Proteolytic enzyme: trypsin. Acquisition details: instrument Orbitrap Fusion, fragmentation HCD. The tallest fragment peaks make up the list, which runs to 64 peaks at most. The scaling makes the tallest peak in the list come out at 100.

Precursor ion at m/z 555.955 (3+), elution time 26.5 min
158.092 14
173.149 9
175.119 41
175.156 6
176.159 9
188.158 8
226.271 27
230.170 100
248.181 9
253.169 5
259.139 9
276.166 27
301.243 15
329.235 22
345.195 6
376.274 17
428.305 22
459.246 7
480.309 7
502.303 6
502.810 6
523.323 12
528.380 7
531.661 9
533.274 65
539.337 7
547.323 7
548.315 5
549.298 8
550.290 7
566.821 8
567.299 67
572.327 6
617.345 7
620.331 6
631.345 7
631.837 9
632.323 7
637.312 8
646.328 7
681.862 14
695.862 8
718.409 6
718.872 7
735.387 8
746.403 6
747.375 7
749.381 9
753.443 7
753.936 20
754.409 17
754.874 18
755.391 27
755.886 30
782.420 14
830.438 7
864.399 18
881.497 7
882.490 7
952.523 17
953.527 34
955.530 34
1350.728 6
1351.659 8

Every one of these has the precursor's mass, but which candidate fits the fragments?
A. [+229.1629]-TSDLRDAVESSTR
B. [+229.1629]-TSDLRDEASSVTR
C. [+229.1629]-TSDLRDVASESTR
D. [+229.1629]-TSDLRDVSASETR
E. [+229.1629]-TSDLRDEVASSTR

B, namely [+229.1629]-TSDLRDEASSVTR.

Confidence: high
Labelled peaks: 175.119 is y1, 276.166 is y2, 549.298 is y5, 620.331 is y6, 749.381 is y7, 864.399 is y8, 567.299 is y10^2+, 533.274 is b3, 459.246 is b6^2+, 646.328 is b10^2+, 695.862 is b11^2+, 158.092 is y1-17, 259.139 is y2-17, 637.312 is b10-18^2+, 550.290 is p-17^3+, 230.170 is whole tag